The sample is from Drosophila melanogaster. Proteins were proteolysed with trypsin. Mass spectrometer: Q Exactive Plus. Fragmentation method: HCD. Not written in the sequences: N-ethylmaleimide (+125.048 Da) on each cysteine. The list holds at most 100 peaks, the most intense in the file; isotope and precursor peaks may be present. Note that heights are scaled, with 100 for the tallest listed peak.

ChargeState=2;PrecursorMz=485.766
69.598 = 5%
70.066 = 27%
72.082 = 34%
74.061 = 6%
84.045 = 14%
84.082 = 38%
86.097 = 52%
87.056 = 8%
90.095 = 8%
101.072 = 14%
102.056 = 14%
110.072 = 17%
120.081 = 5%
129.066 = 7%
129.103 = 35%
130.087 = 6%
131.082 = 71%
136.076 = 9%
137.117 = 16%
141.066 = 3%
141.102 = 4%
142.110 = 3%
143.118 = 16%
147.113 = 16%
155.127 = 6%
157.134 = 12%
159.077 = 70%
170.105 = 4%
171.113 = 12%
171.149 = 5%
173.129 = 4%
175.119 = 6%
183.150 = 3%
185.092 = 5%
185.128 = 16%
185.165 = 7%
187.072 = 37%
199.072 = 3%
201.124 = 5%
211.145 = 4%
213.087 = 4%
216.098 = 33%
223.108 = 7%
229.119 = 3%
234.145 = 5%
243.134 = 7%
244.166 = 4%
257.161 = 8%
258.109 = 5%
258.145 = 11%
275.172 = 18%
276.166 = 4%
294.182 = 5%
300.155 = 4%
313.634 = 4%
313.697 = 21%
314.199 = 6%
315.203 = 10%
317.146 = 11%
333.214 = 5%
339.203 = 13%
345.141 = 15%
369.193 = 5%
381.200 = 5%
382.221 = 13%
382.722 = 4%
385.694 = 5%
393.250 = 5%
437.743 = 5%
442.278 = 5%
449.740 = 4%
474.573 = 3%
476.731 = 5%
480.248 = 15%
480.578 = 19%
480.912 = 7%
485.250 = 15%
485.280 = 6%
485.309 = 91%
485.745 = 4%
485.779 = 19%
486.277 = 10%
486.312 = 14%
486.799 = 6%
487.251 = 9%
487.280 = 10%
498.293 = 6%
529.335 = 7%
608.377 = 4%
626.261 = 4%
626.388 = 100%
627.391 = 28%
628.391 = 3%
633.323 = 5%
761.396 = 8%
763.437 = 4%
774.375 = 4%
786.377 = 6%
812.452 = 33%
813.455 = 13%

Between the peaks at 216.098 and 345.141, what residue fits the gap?
A difference of 129.043 is observed; it matches glutamate (E), residue mass 129.043.

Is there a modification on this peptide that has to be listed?
No modification to report.

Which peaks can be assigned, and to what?
147.113 -> y1, 234.145 -> y2, 333.214 -> y3, 529.335 -> y5, 626.388 -> y6, 313.697 -> y6^2, 812.452 -> y8, 159.077 -> b2, 216.098 -> b3, 345.141 -> b4, 129.103 -> y1-18, 130.087 -> y1-17, 315.203 -> y3-18, 608.377 -> y6-18, 141.066 -> b2-18, 131.082 -> a2, 317.146 -> a4, 101.072 -> internal AG-28, 129.066 -> internal AG, 187.072 -> internal GE, 258.109 -> internal AGE, 294.182 -> internal PPV, 393.250 -> internal PPVV, 70.066 -> Imm-P, 72.082 -> Imm-V, 84.045 -> Imm-E-18, 84.082 -> Imm-K-17, 102.056 -> Imm-E, 314.199 -> y6^2+i, 627.391 -> y6+i, 628.391 -> y6+2i, 813.455 -> y8+i

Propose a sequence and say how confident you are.
SAGEPPVVSK
Confidence in the match: 99%

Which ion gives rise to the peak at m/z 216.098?
The peak at m/z 216.098 is b3: the first 3 residues (SAG), charge 1+.

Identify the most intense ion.
At m/z 626.388 the ion is y6, which denotes the last 6 residues (PPVVSK), charge 1+.

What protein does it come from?
GH05942p (DmTOM1, Q9VSZ1), residues 452 to 461.

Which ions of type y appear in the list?
y1, y2, y3, y5, y6 and y8.